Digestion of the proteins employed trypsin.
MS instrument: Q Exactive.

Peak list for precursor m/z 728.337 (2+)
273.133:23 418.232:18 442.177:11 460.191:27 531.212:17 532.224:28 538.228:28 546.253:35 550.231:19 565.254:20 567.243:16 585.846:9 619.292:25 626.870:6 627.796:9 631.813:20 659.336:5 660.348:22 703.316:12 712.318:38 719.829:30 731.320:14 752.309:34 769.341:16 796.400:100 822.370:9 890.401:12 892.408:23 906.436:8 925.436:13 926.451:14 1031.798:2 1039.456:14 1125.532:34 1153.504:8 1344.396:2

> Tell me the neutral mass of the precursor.
The value is 1454.659 Da, the product of (m/z − 1.00728) and 2.

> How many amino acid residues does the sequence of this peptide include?
12 residues.

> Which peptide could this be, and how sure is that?
AMQEAEHLENQR
Match confidence: 99%

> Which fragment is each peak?
  442.177 b4-H2O
  460.191 b4
  546.253 y4
  659.336 y5
  719.829 precursor-NH3++
  796.400 y6
  892.408 b8-H2O
  925.436 y7
  1039.456 b9
  1125.532 y9
  1153.504 b10